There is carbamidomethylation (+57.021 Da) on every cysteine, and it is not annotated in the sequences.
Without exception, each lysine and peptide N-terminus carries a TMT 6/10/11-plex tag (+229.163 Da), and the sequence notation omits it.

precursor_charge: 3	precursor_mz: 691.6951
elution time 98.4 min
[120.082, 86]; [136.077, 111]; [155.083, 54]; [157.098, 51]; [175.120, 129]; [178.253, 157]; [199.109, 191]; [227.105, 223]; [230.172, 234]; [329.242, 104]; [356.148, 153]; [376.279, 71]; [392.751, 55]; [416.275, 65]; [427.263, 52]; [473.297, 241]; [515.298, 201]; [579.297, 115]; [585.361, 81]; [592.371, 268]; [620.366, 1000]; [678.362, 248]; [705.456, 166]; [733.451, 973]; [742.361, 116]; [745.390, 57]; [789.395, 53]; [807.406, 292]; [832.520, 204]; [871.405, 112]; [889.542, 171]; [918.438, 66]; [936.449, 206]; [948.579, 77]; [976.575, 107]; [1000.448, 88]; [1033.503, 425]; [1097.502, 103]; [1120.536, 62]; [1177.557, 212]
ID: VSGFLVGSPEEYGSIM[Oxidation]R (99%)
Mods: oxidation on M16 | Molecular formula: C89[13C]4H146N21[15N]O29S | Theoretical neutral mass: 2072.0451 Da | Error: +8.8 ppm | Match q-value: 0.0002 | Protein match: Glycosyl transferase group 1 (Dhaf_4176, B8FTU2) | Species: Desulfitobacterium hafniense | Observed mass: 2072.063 Da | Order not fixed by the main ion series: G13-M16
Fragment matches:
b4 620.366
b5 733.451
y9-CH4SO 1033.503
y7-CH4SO 807.406
a4 592.371
y6-CH4SO 678.362
b3 473.297
whole tag 230.172
int PE 227.105
y11-CH4SO 1177.557
y8-CH4SO 936.449
b6 832.520
y5-CH4SO 515.298
int PE-CO 199.109
b7 889.542
a5 705.456
int PEE 356.148
y1 175.120
y6 742.361
y5 579.297
y7 871.405
imm(Y) 136.077
b8 976.575
b1 329.242
y9 1097.502
y8 1000.448
imm(F) 120.082
a8 948.579
b2 416.275
y10-CH4SO 1120.536
int VG 157.098

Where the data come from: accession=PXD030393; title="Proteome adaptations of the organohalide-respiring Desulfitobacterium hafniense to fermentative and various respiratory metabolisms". Organism: Desulfitobacterium hafniense DCB-2. The proteins underwent trypsin digestion. The mass spectrometer used was Orbitrap Fusion Lumos, with HCD as the fragmentation method.